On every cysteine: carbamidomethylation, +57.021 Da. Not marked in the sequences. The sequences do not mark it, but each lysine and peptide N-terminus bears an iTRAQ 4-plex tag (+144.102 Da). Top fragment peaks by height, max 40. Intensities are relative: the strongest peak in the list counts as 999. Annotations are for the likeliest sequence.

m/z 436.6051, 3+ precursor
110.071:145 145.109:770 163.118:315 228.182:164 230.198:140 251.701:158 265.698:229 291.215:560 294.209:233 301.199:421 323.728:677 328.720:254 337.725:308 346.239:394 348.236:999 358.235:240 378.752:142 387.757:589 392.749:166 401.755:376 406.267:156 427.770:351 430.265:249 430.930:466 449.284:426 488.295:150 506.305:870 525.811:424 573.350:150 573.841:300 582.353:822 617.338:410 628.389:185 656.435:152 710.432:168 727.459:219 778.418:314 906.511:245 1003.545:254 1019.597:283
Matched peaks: y1+ +K 291.215 | y2+ +G 348.236 | y3+ +T 449.284 | y4+ +G 506.305 | y7+ +GSQ 778.418 | y8++ +K 525.811 | b2++ +LK 265.698 | b3++ +G 294.209 | b4++ +S 337.725 | b5++ +Q 401.755 | b6++ +G 430.265 | y4-H2O+ 488.295 | y5-NH3+ 617.338 | b4-H2O+ 656.435 | b4-H2O++ 328.720 | b5-H2O++ 392.749 | a1+ 230.198 | p-NH3+++ 430.930 | intact tag 145.109
Call: LKGSQGTGK (prob. 99%)
Elemental formula: C48[13C]9H102N15[15N]3O16; Calculated mass: 1306.7934 Da; Precursor error: +0.0 ppm; Backbone bonds with an ion: 8 of 8; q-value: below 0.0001; Residues the ladder does not order: none

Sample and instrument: The sample was sourced from Mus musculus. Sample conditions: material: sperm; itraq mix: Cmtm4 knockout and wild type. Digestion was done with trypsin. Run on Q Exactive.